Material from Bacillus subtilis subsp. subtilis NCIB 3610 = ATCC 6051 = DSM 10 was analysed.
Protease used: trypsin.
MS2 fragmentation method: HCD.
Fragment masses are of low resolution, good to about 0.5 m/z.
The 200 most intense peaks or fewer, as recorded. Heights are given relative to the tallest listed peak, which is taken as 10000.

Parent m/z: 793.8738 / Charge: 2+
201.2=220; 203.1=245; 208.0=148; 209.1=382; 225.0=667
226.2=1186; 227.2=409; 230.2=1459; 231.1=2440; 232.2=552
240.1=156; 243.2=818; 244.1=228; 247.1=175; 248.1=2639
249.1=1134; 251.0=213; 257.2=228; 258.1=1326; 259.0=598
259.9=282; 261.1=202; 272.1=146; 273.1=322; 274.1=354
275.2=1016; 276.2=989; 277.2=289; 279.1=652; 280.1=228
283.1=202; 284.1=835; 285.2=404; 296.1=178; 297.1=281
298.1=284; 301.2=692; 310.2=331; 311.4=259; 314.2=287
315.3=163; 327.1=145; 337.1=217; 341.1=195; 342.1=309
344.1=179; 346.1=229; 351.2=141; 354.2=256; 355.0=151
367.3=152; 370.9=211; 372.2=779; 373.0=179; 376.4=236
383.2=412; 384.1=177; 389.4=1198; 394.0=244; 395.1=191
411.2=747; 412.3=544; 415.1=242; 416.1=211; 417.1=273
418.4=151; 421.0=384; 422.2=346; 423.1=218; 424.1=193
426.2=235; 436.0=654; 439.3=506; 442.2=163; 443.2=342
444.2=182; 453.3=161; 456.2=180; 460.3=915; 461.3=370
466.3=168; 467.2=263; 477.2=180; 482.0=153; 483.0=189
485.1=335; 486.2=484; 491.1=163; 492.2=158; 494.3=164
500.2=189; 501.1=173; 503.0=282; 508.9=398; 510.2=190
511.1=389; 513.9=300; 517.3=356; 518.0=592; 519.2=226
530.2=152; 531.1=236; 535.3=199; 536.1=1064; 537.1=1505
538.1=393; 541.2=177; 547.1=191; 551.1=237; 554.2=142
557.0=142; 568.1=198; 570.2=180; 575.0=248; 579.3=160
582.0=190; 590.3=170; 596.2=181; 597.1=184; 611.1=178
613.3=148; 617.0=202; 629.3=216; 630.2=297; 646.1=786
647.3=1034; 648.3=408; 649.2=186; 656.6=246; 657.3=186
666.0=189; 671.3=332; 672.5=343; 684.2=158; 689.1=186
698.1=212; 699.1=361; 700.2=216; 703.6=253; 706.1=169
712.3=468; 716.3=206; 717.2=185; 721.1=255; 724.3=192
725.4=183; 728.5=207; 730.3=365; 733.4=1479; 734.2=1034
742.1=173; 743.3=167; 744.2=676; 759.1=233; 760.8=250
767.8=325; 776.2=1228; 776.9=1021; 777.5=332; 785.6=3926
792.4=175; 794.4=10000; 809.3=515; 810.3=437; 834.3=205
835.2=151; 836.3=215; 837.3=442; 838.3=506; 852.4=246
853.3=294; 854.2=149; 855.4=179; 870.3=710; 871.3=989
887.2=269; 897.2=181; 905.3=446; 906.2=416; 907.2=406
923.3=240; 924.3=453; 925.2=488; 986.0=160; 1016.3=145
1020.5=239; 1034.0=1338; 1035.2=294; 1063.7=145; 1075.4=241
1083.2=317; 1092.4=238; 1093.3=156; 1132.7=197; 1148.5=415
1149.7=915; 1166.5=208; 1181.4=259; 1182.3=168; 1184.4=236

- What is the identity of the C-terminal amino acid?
  K, that is, lysine.

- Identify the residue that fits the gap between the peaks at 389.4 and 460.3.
  The spacing comes out at 70.9. That corresponds to alanine (A), residue mass 71.0.

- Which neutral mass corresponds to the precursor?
  (m/z − 1.00728) × 2 = 1585.733 Da.

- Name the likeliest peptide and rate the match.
  QFYDYHSWANKK - 99%

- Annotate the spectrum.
  a2 248.1; b2-H2O 258.1; y2 275.2; y3-NH3 372.2; y3-NH3 M+1 373.0; y3 389.4; a3 411.2; y7++ 436.0; b3 439.3; y4-NH3 443.2; y4 460.3; y4 M+1 461.3; y8++ 517.3; b4-H2O 536.1; b4-NH3 537.1; b4-NH3 M+1 538.1; b4 554.2; b5-H2O 699.1; y6 733.4; b6-H2O 836.3; b6-NH3 837.3; y7 870.3; b7-NH3 924.3; y9 1148.5

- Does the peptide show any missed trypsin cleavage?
  Uncut after K11; total 1.

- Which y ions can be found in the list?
  y2, y3, y4, y6, y7, y8 and y9.

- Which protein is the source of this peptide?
  Uncharacterized protein YisT (yisT, O07939), residues 6 to 17.